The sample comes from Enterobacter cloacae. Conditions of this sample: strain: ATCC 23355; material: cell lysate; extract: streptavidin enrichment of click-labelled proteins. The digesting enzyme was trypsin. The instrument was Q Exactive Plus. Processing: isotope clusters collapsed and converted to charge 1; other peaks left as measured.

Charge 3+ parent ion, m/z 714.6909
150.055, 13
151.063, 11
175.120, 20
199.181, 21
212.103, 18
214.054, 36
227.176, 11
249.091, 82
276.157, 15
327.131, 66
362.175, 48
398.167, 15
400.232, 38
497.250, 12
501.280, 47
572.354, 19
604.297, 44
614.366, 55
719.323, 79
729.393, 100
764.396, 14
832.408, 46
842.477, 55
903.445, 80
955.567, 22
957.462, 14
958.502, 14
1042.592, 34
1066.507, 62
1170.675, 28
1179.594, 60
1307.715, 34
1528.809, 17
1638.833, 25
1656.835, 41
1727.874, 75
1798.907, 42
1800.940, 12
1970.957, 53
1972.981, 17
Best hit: K[Carbamyl]GDAAEGYHQSLIDITPQR - 55%; else [Carbamyl]-KGDAAEGYHQSLIDITPQR - 35%
Observed mass: 2141.051 Da
Explained peaks for the leading candidate:
150.055, 13 [n/a]
151.063, 11 [n/a]
175.120, 20 [y1]
199.181, 21 [int LI-CO]
212.103, 18 [b2-NH3]
214.054, 36 [n/a]
227.176, 11 [int LI]
249.091, 82 [n/a]
276.157, 15 [n/a]
327.131, 66 [b3-NH3]
362.175, 48 [n/a]
398.167, 15 [b4-NH3]
400.232, 38 [y3]
497.250, 12 [n/a]
501.280, 47 [y4]
572.354, 19 [n/a]
604.297, 44 [n/a]
614.366, 55 [y5]
719.323, 79 [n/a]
729.393, 100 [y6]
764.396, 14 [y13++]
832.408, 46 [n/a]
842.477, 55 [y7]
903.445, 80 [n/a]
955.567, 22 [y8]
957.462, 14 [y17++]
958.502, 14 [n/a]
1042.592, 34 [y9]
1066.507, 62 [n/a]
1170.675, 28 [n/a]
1179.594, 60 [n/a]
1307.715, 34 [y11]
1528.809, 17 [n/a]
1638.833, 25 [y14-H2O]
1656.835, 41 [y14]
1727.874, 75 [y15]
1798.907, 42 [y16]
1800.940, 12 [n/a]
1970.957, 53 [y18]
1972.981, 17 [n/a]